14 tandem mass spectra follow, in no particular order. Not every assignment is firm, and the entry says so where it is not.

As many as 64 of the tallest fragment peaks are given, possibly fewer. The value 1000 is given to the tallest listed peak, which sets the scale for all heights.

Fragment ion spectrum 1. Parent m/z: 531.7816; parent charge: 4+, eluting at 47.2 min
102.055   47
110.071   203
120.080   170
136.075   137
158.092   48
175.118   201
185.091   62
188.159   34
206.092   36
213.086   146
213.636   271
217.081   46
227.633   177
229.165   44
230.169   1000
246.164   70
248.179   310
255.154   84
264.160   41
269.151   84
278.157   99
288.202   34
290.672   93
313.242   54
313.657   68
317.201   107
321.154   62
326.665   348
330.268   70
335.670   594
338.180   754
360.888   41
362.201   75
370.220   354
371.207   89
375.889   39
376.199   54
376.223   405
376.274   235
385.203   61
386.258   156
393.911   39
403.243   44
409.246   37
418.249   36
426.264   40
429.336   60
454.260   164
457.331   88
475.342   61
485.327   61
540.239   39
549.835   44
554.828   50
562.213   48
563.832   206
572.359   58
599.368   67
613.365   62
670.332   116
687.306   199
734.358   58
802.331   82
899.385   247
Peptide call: (+229.16)-SHTDVK(+229.16)VPDFSDYR
Confidence: confident, 99%
Mods: a TMT 6/10/11-plex tag on the N-terminus and a TMT 6/10/11-plex tag on K6
Chemical formula: C89[13C]8H148N22[15N]2O29
Theoretical neutral mass: 2123.1053 Da
Explained intensity: 70%
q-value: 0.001
Precursor neutral mass: 2123.097 Da
Termini: one end was not made by the enzyme
Stretches of unproven order: S11-D12
Explained peaks:
110.07  H immonium
120.08  F immonium
136.08  Y immonium
158.09  y(1)-NH3
175.12  y(1)
185.09  int(PD-CO)
213.09  int(PD)
217.08  int(TD)
227.63  b(2)²⁺
230.17  intact tag
269.15  b(3)-H2O²⁺
278.16  b(3)²⁺
317.20  b(1)
321.15  y(2)-NH3
326.67  b(4)-H2O²⁺
335.67  b(4)²⁺
338.18  y(2)
376.20  b(5)-H2O²⁺
376.22  b(6)³⁺
385.20  b(5)²⁺
409.25  b(7)³⁺
426.26  a(2)
429.34  int(VK(+229.16)-CO)
454.26  b(2)
457.33  int(VK(+229.16))
540.24  y(4)
554.83  b(6)-H2O²⁺
562.21  int(PDFSD)
563.83  b(6)²⁺
572.36  int(DVK(+229.16))
613.37  b(7)²⁺
670.33  b(4)
687.31  y(5)
802.33  y(6)
899.39  y(7)

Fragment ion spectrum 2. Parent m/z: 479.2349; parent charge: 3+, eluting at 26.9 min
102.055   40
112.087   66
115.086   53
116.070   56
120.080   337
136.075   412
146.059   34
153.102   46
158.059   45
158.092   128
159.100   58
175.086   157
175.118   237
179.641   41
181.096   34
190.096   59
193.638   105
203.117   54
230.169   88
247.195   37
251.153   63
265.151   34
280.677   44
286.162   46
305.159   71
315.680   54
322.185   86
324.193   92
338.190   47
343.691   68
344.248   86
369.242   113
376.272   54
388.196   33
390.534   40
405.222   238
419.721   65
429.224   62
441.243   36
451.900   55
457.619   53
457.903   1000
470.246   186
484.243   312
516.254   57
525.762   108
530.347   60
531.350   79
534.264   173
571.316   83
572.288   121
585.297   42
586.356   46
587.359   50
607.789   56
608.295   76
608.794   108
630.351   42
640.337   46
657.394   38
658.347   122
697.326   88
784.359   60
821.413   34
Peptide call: (+229.16)-RW(+15.99)SYEM(+15.99)FR
Confidence: leaning, 75%
Other candidates: something else [doubtful, 25%]
Precursor neutral mass: 1434.683 Da
Explained peaks:
102.06  E immonium
112.09  R-NH3 immonium
120.08  F immonium
136.08  Y immonium
158.09  y(1)-NH3
175.12  y(1)
193.64  b(1)²⁺
230.17  intact tag
286.16  b(2)-NH3²⁺
305.16  y(2)-NH3
322.19  y(2)
338.19  b(3)²⁺
405.22  y(3)-CH4SO
419.72  b(4)²⁺
457.90  parent-CH4SO³⁺
484.24  b(5)²⁺
534.26  y(4)-CH4SO
571.32  b(2)-NH3
658.35  b(3)-NH3
697.33  y(5)-CH4SO
784.36  y(6)-CH4SO
821.41  b(4)-NH3

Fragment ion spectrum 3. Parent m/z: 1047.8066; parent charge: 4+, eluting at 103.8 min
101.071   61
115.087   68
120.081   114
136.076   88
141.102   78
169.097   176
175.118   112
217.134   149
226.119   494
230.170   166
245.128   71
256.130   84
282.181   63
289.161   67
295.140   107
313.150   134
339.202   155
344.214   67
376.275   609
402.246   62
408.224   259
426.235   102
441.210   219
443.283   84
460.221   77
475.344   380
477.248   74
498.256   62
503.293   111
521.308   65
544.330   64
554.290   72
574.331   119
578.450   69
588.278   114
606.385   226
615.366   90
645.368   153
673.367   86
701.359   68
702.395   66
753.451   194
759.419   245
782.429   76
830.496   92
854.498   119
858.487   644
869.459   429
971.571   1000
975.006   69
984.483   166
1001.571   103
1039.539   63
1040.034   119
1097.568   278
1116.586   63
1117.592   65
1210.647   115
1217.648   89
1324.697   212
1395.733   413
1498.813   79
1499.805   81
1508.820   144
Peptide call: (+229.16)-NVTASGVIPQISLIM(+15.99)GPC(+57.02)AGGAVYSPALTDFTFMVK(+229.16) isolated at M+1
Confidence: fairly confident, 85%
Other candidates: something else [doubtful, 15%]
Mods: a TMT 6/10/11-plex tag on the N-terminus, oxidation on M15, carbamidomethylation on C18 and a TMT 6/10/11-plex tag on K36
Chemical formula: C183[13C]8H306N42[15N]2O54S3
Theoretical neutral mass: 4186.1922 Da
Explained intensity: 58%
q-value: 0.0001
Precursor neutral mass: 4187.197 Da (M+1 peak)
Stretches of unproven order: P9-S25, P26-L28
Explained peaks:
101.07  Q immonium
120.08  F immonium
136.08  Y immonium
141.10  int(PA-CO)
169.10  int(PA)
226.12  int(PQ)
230.17  intact tag
256.13  int(SPA)
282.18  int(PAL)
339.20  int(IPQ)
344.21  b(1)
376.28  y(1)
426.24  int(PQIS)
443.28  b(2)
475.34  y(2)
498.26  int(PALTD)
544.33  b(3)
606.39  y(3)
615.37  b(4)
702.40  b(5)
753.45  y(4)
759.42  b(6)
830.50  a(7)
854.50  y(5)
858.49  b(7)
971.57  b(8)
1001.57  y(6)
1116.59  y(7)
1117.59  y(7) M+1
1217.65  y(8)
1498.81  y(11)
1499.81  y(11) M+1

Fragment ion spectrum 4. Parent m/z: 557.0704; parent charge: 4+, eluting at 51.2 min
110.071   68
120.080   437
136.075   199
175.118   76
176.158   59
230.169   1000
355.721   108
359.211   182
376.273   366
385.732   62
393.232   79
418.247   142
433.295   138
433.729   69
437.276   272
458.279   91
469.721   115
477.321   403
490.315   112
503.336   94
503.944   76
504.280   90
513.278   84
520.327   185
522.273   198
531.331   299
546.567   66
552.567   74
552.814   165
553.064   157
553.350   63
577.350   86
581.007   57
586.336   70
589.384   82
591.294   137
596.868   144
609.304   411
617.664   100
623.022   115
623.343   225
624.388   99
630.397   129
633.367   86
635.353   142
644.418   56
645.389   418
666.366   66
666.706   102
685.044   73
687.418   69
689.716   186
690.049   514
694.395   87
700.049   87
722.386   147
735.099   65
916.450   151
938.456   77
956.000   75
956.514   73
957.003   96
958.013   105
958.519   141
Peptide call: not identified
Precursor neutral mass: 2224.252 Da

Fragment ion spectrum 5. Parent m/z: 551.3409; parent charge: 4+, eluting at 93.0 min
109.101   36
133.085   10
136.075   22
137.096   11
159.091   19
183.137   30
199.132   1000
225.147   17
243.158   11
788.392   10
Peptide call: (+229.16)-LC(+57.02)FALYAVVEK(+229.16)AK(+229.16) isolated at M+3
Confidence: doubtful, 35%
Other candidates: something else [leaning, 65%]
Precursor neutral mass: 2201.334 Da (M+3 peak)
Explained peaks:
136.08  Y immonium

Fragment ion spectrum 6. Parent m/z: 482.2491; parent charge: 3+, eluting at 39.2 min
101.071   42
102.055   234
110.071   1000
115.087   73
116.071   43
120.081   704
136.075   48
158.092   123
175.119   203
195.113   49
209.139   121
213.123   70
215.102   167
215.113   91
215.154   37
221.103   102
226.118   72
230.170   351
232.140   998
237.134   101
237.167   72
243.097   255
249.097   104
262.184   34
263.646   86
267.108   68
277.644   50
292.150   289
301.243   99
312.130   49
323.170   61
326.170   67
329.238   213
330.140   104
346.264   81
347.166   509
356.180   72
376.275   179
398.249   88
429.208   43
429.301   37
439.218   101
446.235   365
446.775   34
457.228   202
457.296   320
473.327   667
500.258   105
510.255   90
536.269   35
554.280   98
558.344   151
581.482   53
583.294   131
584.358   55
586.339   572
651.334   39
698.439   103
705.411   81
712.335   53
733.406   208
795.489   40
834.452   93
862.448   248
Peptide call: (+229.16)-VQEFEHVN(+0.98)GR
Confidence: confident, 99%
Mods: a TMT 6/10/11-plex tag on the N-terminus and deamidation on N8
Chemical formula: C60[13C]4H98N17[15N]O20
Theoretical neutral mass: 1443.7309 Da
Explained intensity: 72%
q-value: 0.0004
Precursor neutral mass: 1443.725 Da
Stretches of unproven order: none
Explained peaks:
101.07  Q immonium
102.06  E immonium
110.07  H immonium
120.08  F immonium
158.09  y(1)-NH3
175.12  y(1)
209.14  int(HV-CO)
215.10  int(VN(+0.98))
215.11  y(2)-NH3
230.17  intact tag
232.14  y(2)
237.13  int(HV)
249.10  int(EH-H2O)
267.11  int(EH)
292.15  y(5)²⁺
301.24  a(1)
329.24  b(1)
330.14  y(3)-NH3
347.17  y(3)
429.21  y(4)-NH3
429.30  a(2)
446.24  y(4)
457.30  b(2)
500.26  b(6)²⁺
558.34  a(3)
583.29  y(5)
586.34  b(3)
705.41  a(4)
712.34  y(6)
733.41  b(4)
834.45  a(5)
862.45  b(5)

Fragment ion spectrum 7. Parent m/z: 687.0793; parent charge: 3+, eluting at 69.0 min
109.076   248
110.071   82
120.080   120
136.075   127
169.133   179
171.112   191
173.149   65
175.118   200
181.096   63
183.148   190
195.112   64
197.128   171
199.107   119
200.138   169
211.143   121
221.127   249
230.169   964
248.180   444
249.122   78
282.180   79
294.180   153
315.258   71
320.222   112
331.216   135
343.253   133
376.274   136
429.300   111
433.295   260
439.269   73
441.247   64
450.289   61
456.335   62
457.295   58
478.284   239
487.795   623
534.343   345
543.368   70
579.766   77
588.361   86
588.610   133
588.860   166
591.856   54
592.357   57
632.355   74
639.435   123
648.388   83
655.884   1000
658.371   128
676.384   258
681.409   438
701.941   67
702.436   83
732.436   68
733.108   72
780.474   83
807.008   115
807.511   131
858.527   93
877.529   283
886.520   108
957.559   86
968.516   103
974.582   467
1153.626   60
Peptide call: TFPTPIAK(+229.16)PPVFTGK(+229.16)
Confidence: confident, 99%
Mods: a TMT 6/10/11-plex tag on K8 and a TMT 6/10/11-plex tag on K15
Chemical formula: C94[13C]8H161N19[15N]2O23
Theoretical neutral mass: 2058.2283 Da
Explained intensity: 45%
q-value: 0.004
Precursor neutral mass: 2058.216 Da
Stretches of unproven order: T1-F2, P3-T4, P5-I6, A7-K8
Explained peaks:
120.08  F immonium
221.13  a(2)
230.17  intact tag
249.12  b(2)
282.18  int(PIA)
294.18  int(PPV)
376.27  y(1)
433.30  y(2)
439.27  y(6)²⁺
441.25  int(PPVF)
487.80  y(7)²⁺
534.34  y(3)
591.86  b(9)²⁺
592.36  b(9)²⁺ M+1
639.44  int(PIAK(+229.16))
681.41  y(4)
701.94  y(9)²⁺
780.47  y(5)
807.01  y(11)²⁺
807.51  y(11)²⁺ M+1
877.53  y(6)
957.56  y(7)-NH3
974.58  y(7)

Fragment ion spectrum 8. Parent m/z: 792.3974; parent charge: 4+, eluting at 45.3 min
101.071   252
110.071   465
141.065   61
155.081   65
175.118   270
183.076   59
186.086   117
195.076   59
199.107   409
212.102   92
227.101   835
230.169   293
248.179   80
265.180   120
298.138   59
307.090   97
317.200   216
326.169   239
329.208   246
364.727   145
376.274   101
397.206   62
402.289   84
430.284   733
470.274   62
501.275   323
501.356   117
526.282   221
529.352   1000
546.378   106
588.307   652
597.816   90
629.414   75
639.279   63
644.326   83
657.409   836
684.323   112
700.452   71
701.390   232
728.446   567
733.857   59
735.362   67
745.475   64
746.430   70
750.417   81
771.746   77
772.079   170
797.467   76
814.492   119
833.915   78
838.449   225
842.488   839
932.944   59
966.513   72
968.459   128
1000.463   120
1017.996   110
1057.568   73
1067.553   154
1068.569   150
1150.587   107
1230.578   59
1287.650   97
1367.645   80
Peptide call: (+229.16)-SLVQANPEVAM(+15.99)DSIVHM(+31.99)TQHISPTQR
Confidence: fairly confident, 90%
Mods: a TMT 6/10/11-plex tag on the N-terminus, oxidation on M11 and dioxidation on M17
Chemical formula: C130[13C]4H221N38[15N]O45S2
Theoretical neutral mass: 3165.5750 Da
Explained intensity: 77%
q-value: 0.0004
Precursor neutral mass: 3165.560 Da
Stretches of unproven order: P7-V9, A10-D12, S13-I14, P23-Q25
Explained peaks:
101.07  Q immonium
110.07  H immonium
175.12  y(1)
186.09  int(AN)
199.11  int(PT)
212.10  int(NP)
227.10  int(PE)
230.17  intact tag
317.20  b(1)
326.17  int(PEV)
397.21  int(PEVA)
402.29  a(2)
430.28  b(2)
501.28  y(4)
501.36  a(3)
529.35  b(3)
588.31  y(5)
629.41  a(4)
657.41  b(4)
684.32  y(11)²⁺
700.45  a(5)
701.39  y(6)
728.45  b(5)
733.86  y(12)²⁺
814.49  a(6)
833.92  y(14)²⁺
838.45  y(7)
842.49  b(6)
966.51  y(8)
968.46  y(17)-CH4SO²⁺
1000.46  y(17)²⁺
1067.55  y(9)
1230.58  y(10)
1367.65  y(11)

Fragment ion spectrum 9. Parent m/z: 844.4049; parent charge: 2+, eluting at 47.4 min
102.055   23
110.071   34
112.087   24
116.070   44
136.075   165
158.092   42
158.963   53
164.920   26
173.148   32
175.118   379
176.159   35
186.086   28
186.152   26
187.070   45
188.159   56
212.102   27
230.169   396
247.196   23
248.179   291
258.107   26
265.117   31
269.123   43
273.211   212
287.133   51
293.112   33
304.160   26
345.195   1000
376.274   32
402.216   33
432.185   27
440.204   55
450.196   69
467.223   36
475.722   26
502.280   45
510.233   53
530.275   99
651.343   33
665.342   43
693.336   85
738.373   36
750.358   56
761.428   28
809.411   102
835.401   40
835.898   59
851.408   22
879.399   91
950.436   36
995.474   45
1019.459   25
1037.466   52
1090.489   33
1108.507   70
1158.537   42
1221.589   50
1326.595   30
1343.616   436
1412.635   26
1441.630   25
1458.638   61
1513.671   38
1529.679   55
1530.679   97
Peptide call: (+229.16)-N(+0.98)GQYGEASALYER
Confidence: confident, 99%
Mods: a TMT 6/10/11-plex tag on the N-terminus and deamidation on N1
Chemical formula: C70[13C]4H111N18[15N]O26
Theoretical neutral mass: 1686.8052 Da
Explained intensity: 73%
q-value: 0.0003
Precursor neutral mass: 1686.795 Da
Stretches of unproven order: none
Explained peaks:
102.06  E immonium
112.09  R-NH3 immonium
136.08  Y immonium
158.09  y(1)-NH3
175.12  y(1)
186.09  int(GQ)
187.07  int(GE)
230.17  intact tag
258.11  int(GEA)
265.12  int(YE-CO)
287.13  y(2)-NH3
293.11  int(YE)
304.16  y(2)
345.20  b(1)
402.22  b(2)
450.20  y(3)-NH3
467.22  y(3)
502.28  a(3)
530.28  b(3)
651.34  y(5)
665.34  a(4)
693.34  b(4)
738.37  y(6)
750.36  b(5)
809.41  y(7)
835.40  parent-H2O²⁺
835.90  parent-NH3²⁺
851.41  a(6)
879.40  b(6)
950.44  b(7)
995.47  y(9)
1019.46  b(8)-H2O
1037.47  b(8)
1090.49  b(9)-H2O
1108.51  b(9)
1158.54  y(10)
1221.59  b(10)
1326.60  y(12)-NH3
1343.62  y(12)

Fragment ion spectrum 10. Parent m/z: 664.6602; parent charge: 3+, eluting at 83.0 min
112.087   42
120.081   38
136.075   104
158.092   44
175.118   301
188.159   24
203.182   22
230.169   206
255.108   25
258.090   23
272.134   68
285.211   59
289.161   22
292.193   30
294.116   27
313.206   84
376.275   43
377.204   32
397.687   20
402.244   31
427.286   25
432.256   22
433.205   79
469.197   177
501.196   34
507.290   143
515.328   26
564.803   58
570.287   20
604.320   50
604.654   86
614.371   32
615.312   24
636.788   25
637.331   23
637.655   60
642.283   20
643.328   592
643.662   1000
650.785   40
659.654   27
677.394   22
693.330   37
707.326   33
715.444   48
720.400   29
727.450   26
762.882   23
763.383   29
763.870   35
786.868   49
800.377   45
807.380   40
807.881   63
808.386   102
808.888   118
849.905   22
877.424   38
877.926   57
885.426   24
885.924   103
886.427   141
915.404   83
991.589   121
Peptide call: (+229.16)-M(+15.99)PC(+57.02)TEDYLSLILNR and a sodium ion in place of a proton (+21.982 Da), position not fixed by the fragments
Confidence: fairly confident, 90%
Precursor neutral mass: 1990.959 Da
Explained peaks:
112.09  R-NH3 immonium
136.08  Y immonium
158.09  y(1)-NH3
175.12  y(1)
230.17  intact tag
272.13  y(2)-NH3
289.16  y(2)
377.20  b(1)
402.24  y(3)
515.33  y(4)
564.80  y(9)²⁺
570.29  b(3)-CH4SO
643.33  parent-CH4SO³⁺
643.66  parent-CH4SO³⁺ M+1
715.44  y(6)
800.38  b(5)-CH4SO
808.39  y(13)²⁺
808.89  y(13)²⁺ M+1
991.59  y(8)

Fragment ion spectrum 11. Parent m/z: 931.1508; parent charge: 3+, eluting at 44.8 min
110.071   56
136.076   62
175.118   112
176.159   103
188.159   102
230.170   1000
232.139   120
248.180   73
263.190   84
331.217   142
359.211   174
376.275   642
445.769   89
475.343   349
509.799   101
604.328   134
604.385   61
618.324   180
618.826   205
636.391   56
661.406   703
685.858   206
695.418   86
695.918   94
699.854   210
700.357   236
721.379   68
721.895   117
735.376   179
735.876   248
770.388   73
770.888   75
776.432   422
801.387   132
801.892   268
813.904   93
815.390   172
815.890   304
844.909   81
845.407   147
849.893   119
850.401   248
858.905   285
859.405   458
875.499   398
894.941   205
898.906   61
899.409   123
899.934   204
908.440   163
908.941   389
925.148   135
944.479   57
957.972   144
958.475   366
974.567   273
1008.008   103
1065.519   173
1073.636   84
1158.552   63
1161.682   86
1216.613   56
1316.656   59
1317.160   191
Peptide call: (+229.16)-ESSK(+229.16)QGC(+57.02)YAC(+57.02)SVVVDGEVK(+229.16) isolated at M+2
Confidence: confident, 99%
Mods: a TMT 6/10/11-plex tag on the N-terminus, a TMT 6/10/11-plex tag on K4, carbamidomethylation on C7, carbamidomethylation on C10 and a TMT 6/10/11-plex tag on K19
Chemical formula: C110[13C]12H200N27[15N]3O39S2
Theoretical neutral mass: 2788.4344 Da
Explained intensity: 71%
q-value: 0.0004
Precursor neutral mass: 2790.431 Da (M+2 peak)
Stretches of unproven order: S2-K4, G6-C7
Explained peaks:
136.08  Y immonium
230.17  intact tag
331.22  a(1)
359.21  b(1)
376.28  y(1)
445.77  b(4)²⁺
475.34  y(2)
509.80  b(5)²⁺
604.39  y(3)
618.32  b(7)²⁺
618.83  b(7)²⁺ M+1
661.41  y(4)
699.85  b(8)²⁺
700.36  b(8)²⁺ M+1
735.38  b(9)²⁺
735.88  b(9)²⁺ M+1
776.43  y(5)
815.39  b(10)²⁺
815.89  b(10)²⁺ M+1
849.89  b(11)-H2O²⁺
850.40  b(11)-H2O²⁺ M+1
858.91  b(11)²⁺
859.41  b(11)²⁺ M+1
875.50  y(6)
899.93  b(12)-NH3²⁺
908.44  b(12)²⁺
908.94  b(12)²⁺ M+1
957.97  b(13)²⁺
958.48  b(13)²⁺ M+1
974.57  y(7)
1073.64  y(8)

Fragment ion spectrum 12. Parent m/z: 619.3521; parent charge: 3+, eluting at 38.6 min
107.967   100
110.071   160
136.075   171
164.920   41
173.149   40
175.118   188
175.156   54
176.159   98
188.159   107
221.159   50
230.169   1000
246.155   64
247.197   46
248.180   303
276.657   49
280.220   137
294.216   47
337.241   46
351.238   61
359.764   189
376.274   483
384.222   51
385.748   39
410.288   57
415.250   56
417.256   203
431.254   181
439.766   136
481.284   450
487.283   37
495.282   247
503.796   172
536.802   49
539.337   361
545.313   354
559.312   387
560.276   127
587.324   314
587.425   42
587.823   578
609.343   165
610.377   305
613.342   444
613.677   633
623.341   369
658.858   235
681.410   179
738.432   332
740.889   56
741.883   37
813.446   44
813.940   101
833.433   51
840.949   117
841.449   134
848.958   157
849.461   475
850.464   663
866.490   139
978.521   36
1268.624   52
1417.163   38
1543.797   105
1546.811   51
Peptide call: (+229.16)-K(+229.16)NC(+57.02)QQGAAYK(+229.16) isolated at M+1
Confidence: confident, 99%
Mods: a TMT 6/10/11-plex tag on the N-terminus, a TMT 6/10/11-plex tag on K1, carbamidomethylation on C3 and a TMT 6/10/11-plex tag on K10
Chemical formula: C72[13C]12H138N19[15N]3O22S
Theoretical neutral mass: 1854.0390 Da
Explained intensity: 61%
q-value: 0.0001
Precursor neutral mass: 1855.034 Da (M+1 peak)
Stretches of unproven order: none
Explained peaks:
136.08  Y immonium
230.17  intact tag
294.22  b(1)²⁺
351.24  b(2)²⁺
376.27  y(1)
431.25  b(3)²⁺
495.28  b(4)²⁺
539.34  y(2)
559.31  b(5)²⁺
587.43  b(1)
587.82  b(6)²⁺
610.38  y(3)
613.34  parent-NH3³⁺
613.68  parent-NH3³⁺ M+1
623.34  b(7)²⁺
658.86  b(8)²⁺
681.41  y(4)
738.43  y(5)
849.46  y(6)-NH3
850.46  y(6)-NH3 M+1
866.49  y(6)
1268.62  y(9)

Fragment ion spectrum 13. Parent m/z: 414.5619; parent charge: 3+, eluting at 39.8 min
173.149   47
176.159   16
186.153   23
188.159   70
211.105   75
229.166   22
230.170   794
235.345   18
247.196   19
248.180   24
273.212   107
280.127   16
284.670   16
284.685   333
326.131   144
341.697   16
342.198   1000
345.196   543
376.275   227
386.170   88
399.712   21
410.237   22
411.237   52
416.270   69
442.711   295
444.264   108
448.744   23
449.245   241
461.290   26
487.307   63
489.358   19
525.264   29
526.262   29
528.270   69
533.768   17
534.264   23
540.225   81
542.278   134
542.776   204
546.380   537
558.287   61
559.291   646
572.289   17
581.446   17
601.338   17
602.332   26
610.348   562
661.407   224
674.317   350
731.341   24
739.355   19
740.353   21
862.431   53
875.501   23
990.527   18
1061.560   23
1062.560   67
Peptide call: (+229.16)-DVDDGLK(+229.16) plus a sodium ion in place of a proton (+21.982 Da), site not determined
Confidence: fairly confident, 90%
Precursor neutral mass: 1240.664 Da
Explained peaks:
230.17  intact tag
342.20  y(4)²⁺
345.20  b(1)
376.28  y(1)
399.71  y(5)²⁺
416.27  a(2)
444.26  b(2)
449.25  y(6)²⁺
489.36  y(2)
546.38  y(3)
559.29  b(3)

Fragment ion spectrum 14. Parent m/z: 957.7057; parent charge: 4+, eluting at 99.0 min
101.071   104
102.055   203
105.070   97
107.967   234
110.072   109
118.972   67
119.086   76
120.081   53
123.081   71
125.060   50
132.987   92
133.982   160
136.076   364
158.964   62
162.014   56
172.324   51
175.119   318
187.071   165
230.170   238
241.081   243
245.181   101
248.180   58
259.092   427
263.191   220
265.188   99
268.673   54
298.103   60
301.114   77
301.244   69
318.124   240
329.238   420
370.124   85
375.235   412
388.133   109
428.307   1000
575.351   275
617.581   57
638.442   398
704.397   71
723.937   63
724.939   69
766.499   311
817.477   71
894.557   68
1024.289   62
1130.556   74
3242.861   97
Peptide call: (+229.16)-VVPLQQGDEGEEEEEELYSELDDM(+15.99)LESITVR isolated at M+2
Confidence: fairly confident, 90%
Mods: a TMT 6/10/11-plex tag on the N-terminus and oxidation on M24
Chemical formula: C159[13C]4H258N37[15N]O65S
Theoretical neutral mass: 3824.7876 Da
Explained intensity: 69%
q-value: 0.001
Precursor neutral mass: 3826.794 Da (M+2 peak)
Stretches of unproven order: P3-L4, G7-M24, S27-I28, T29-V30
Explained peaks:
101.07  Q immonium
102.06  E immonium
136.08  Y immonium
175.12  y(1)
187.07  int(EG)
230.17  intact tag
241.08  int(EE-H2O)
259.09  int(EE)
301.11  int(QGD)
301.24  a(1)
329.24  b(1)
370.12  int(EEE-H2O)
375.24  y(3)
388.13  int(EEE)
428.31  b(2)
575.35  y(5)
638.44  b(4)
704.40  y(6)
766.50  b(5)
817.48  y(7)
894.56  b(6)

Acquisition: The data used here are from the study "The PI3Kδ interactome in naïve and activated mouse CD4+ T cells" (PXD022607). The sample material stems from Mus musculus. Affinity purification of biotin-tagged PI3K p110δ from primary mouse CD4+ T cells, compared with control purifications from BirA-only mice, identifies the p110δ interactome. Purifications from unstimulated and TCR-stimulated cells were compared, and the interactome of naïve CD4+ T cells was compared with that of IL-2-expanded T cell blasts. Three independent experiments were TMT10plex-labelled and pooled. Experimental condition: material: CD4+ T cell blasts; extract: streptavidin affinity purification; mixed: p110δ-AviTag vs control pull-down, unstimulated vs TCR-stimulated. For digestion, trypsin was used. Setup: Q Exactive Plus, HCD.